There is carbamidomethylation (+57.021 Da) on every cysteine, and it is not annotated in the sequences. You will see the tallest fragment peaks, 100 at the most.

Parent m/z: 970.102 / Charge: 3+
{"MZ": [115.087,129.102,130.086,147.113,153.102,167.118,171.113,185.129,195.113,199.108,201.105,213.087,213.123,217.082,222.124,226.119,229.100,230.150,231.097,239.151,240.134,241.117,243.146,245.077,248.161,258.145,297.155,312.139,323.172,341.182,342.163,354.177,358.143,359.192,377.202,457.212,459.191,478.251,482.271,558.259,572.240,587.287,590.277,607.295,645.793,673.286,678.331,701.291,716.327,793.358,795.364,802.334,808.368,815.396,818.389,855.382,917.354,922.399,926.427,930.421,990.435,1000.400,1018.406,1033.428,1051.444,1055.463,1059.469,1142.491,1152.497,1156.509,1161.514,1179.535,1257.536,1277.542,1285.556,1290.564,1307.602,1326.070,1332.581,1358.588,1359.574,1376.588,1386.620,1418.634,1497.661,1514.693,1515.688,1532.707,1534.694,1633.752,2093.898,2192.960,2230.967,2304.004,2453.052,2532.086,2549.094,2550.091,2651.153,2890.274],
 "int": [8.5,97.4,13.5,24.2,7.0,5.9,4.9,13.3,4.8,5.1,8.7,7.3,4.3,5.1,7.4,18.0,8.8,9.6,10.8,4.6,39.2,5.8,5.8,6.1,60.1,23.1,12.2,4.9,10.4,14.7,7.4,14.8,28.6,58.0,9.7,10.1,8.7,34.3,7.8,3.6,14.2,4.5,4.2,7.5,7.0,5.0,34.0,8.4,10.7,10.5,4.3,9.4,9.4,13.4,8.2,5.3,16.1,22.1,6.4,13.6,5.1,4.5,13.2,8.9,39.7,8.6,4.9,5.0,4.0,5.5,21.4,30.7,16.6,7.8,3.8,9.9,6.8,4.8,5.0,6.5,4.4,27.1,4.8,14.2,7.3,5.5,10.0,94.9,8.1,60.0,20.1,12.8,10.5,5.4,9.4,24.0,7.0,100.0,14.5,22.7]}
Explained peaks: 129.10 is y1-H2O | 130.09 is y1-NH3 | 147.11 is y1 | 171.11 is internal TP-CO | 199.11 is internal TP | 201.11 is internal PM-CO | 213.09 is internal ET-H2O | 217.08 is internal TD | 226.12 is internal PQ | 229.10 is internal PM | 230.15 is a2 | 231.10 is internal ET | 240.13 is b2-H2O | 241.12 is b2-NH3 | 245.08 is internal DE | 248.16 is y2 | 258.15 is b2 | 341.18 is b3-H2O | 342.16 is b3-NH3 | 354.18 is internal PQQ | 358.14 is internal PME | 359.19 is b3 | 377.20 is y3 | 457.21 is internal PMEV | 459.19 is internal ETPM | 478.25 is y4 | 482.27 is internal PQQK | 572.24 is b10-NH3++ | 587.29 is b5 | 590.28 is y10++ | 607.30 is y5 | 645.79 is y11-NH3++ | 678.33 is y6 | 716.33 is b6 | 793.36 is y7 | 808.37 is y14-H2O++ | 815.40 is b7 | 922.40 is y8 | 930.42 is b8 | 1033.43 is y9-H2O | 1051.44 is y9 | 1059.47 is b9 | 1142.49 is b10-H2O | 1152.50 is y20-H2O++ | 1161.51 is y20++ | 1179.54 is y10 | 1257.54 is b11-H2O | 1290.56 is y11-NH3 | 1307.60 is y11 | 1326.07 is y23++ | 1358.59 is b12-H2O | 1359.57 is b12-NH3 | 1376.59 is b12 | 1418.63 is y12-NH3 | 1514.69 is y13-H2O | 1515.69 is y13-NH3 | 1532.71 is y13 | 1633.75 is y14 | 2093.90 is y18 | 2192.96 is y19 | 2230.97 is b19 | 2304.00 is y20-H2O | 2453.05 is y21 | 2532.09 is b22 | 2550.09 is y22 | 2651.15 is y23
Best hit: KETPMEVDETDTPQQKEEDAETETK - 99%
Calculated mass: 2907.2815 Da
Share of listed intensity explained: 83%
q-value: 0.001

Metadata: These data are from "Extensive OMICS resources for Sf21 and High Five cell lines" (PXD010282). Species in the dataset: Spodoptera frugiperda and Trichoplusia ni. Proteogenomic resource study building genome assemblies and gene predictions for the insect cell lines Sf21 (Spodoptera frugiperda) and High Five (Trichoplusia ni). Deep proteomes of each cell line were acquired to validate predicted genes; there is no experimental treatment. Recorded for this sample: strain: Sf21; material: cells; extract: tryptic peptides, high pH reversed-phase prefractionated; method: MaxQuant Andromeda peak list, HCD FTMS. Protease used: trypsin. Fragment m/z values are singly charged equivalents where a charge could be assigned, and as recorded otherwise.